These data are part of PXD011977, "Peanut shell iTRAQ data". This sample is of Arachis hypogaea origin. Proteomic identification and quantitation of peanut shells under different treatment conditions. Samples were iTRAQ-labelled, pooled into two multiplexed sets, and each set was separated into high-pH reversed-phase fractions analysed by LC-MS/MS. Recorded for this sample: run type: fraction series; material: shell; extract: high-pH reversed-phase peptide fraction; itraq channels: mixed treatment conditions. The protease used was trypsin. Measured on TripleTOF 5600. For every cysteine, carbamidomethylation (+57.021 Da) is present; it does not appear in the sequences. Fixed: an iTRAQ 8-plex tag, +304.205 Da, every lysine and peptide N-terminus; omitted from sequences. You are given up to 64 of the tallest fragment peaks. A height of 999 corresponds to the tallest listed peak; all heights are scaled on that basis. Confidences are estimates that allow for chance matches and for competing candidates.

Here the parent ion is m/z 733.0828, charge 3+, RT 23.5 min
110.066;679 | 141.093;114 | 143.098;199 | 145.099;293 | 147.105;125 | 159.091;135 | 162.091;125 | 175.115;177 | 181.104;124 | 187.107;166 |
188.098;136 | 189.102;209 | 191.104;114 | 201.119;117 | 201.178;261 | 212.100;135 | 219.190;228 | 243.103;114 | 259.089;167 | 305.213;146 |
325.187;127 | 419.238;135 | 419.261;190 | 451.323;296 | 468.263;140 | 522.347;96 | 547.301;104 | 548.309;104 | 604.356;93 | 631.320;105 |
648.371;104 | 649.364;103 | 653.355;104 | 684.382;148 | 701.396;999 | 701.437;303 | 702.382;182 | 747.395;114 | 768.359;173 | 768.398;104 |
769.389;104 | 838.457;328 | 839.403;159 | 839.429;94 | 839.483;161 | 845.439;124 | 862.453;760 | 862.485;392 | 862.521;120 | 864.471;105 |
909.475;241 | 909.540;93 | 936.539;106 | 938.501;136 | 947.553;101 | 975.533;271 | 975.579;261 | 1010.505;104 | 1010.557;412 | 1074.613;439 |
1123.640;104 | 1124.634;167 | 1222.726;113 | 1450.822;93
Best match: NQTVDLVLTAHPTQSIR
Chance of being right: 99%
Not ruled out: nothing close
Modified residues: only the fixed ones
Formula: C88[13C]7H161N28[15N]O30
Theoretical neutral mass: 2196.2169 Da
Precursor mass error: +4.4 ppm
Bond coverage: 10 of 16
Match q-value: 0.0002
Precursor neutral mass: 2196.227 Da
Fragment ions: 701.396 y6, 862.453 b5, 1074.613 b7, 1010.557 y9, 838.457 y7, 975.533 b6, 909.475 y8, 419.261 b1, 305.213 cleaved tag, 845.439 b5-NH3, 1123.640 y10, 648.371 b3, 947.553 a6, 1450.822 y13